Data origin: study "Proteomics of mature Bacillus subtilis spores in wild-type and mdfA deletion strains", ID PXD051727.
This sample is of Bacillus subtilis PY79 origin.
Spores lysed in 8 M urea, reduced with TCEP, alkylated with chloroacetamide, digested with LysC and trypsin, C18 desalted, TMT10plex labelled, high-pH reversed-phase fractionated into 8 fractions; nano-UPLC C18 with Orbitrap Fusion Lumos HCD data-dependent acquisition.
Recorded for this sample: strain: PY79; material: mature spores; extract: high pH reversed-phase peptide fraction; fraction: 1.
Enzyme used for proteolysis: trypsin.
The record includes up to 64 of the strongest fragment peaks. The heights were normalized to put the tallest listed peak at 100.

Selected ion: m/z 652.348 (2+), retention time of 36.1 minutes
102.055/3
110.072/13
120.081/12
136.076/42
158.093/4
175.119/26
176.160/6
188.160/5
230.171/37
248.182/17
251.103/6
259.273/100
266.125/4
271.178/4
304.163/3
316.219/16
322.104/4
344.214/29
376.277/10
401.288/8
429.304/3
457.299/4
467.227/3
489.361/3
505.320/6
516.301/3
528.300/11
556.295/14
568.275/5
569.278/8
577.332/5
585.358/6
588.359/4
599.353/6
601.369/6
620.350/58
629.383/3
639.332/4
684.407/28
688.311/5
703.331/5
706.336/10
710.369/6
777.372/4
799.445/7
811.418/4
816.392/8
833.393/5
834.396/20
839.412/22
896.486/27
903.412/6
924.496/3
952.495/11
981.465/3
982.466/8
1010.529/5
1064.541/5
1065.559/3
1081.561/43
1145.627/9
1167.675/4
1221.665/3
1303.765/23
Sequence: (tmt)-NPDM(ox)AELIR
P(correct): 99%
Share of listed intensity explained: 42%
Source protein: Argininosuccinate lyase (argH, O34858)
Position in protein: 285-293
Measured neutral mass: 1302.681 Da
Order taken from the database: P2-D3, A5-E6
Annotation: imm E = 102.055 | y1-NH3 = 158.093 | y1 = 175.119 | whole tag = 230.171 | y2-NH3 = 271.178 | a1 = 316.219 | b1 = 344.214 | y3 = 401.288 | a3 = 528.300 | b3 = 556.295 | y5 = 601.369 | precursor-CH4SO(2+) = 620.350 | b4-CH4SO = 639.332 | y6-CH4SO = 684.407 | b4 = 703.331 | b5-CH4SO = 710.369 | b6-CH4SO = 839.412 | y8-CH4SO = 896.486 | b6 = 903.412 | b7-CH4SO = 952.495